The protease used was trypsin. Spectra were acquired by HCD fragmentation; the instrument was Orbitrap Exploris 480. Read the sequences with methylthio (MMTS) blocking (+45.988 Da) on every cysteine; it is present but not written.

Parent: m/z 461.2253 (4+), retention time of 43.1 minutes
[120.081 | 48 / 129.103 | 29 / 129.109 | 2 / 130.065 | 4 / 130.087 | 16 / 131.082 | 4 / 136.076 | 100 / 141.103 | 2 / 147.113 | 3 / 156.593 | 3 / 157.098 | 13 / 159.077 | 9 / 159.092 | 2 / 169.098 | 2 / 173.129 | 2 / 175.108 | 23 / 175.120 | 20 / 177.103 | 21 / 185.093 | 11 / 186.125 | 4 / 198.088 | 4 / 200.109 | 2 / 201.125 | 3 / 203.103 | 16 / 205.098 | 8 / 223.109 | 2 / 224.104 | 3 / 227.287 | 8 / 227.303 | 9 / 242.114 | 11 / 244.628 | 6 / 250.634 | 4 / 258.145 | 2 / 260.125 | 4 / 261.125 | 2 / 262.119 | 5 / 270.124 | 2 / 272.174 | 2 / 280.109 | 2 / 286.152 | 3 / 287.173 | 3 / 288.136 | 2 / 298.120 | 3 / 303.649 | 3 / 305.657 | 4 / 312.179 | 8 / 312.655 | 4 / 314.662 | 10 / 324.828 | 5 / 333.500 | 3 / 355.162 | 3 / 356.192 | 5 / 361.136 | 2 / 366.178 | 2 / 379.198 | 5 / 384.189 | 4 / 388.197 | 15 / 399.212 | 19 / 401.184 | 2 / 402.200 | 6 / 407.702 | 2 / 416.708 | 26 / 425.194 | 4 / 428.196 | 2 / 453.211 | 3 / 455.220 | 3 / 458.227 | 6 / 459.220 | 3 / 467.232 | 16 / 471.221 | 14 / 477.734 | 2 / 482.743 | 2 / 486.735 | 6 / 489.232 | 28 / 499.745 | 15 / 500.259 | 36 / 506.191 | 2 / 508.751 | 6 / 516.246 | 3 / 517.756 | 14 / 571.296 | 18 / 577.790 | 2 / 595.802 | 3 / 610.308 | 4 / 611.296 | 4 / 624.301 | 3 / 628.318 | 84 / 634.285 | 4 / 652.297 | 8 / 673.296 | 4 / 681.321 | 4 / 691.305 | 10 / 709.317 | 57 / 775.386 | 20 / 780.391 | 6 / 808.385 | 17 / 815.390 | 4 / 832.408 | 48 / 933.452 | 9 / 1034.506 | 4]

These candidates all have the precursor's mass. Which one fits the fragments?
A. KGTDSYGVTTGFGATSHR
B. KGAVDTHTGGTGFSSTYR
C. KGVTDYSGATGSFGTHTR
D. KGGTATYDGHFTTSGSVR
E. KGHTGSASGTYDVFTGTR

Answer: A, KGTDSYGVTTGFGATSHR. Looking at matched b and y ions, we get 29 for A, 2 for B, 7 for C, 2 for D and 3 for E.

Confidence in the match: 0.99
Assignments: immonium Y (136.076), y6 (628.318), b7 (709.317), immonium F (120.081), y8 (832.408), y4 (500.259), internal-GV-28 (129.103), b5 (489.232), y8^2 (416.708), internal-TT-28 (175.108), internal-GF-28 (177.103), y1 (175.120), y7 (775.386), y3 (399.212), y5 (571.296), b8 (808.385), y9^2 (467.232), internal-TT (203.103), y7^2 (388.197), y10^2 (517.756), b5-18 (471.221), internal-GV (157.098), internal-TT-18 (185.093), internal-TTG-18 (242.114), y6^2 (314.662), b7-18 (691.305), internal-GT (159.077), y9 (933.452), b6 (652.297), internal-GF (205.098), y2 (312.179), y10-18^2 (508.751), b4 (402.200), y9-18^2 (458.227), a8 (780.391), internal-GFG (262.119), y6-18 (610.308), a7 (681.321), b6-18 (634.285), y6-18^2 (305.657), internal-TTG (260.125), internal-GT-28 (131.082), y8-17 (815.390), y6-17 (611.296), y4^2 (250.634), y10 (1034.506), b4-18 (384.189), b2 (186.125), a6 (624.301), b9^2 (455.220), y12^2 (595.802), y2^2 (156.593), b3 (287.173), b7^2 (355.162), y5^2 (286.152), internal-VT (201.125), internal-GVT (258.145), internal-VT-28 (173.129), y8-18^2 (407.702), y3^2 (200.109), internal-GTDS (361.136), b2-17 (169.098)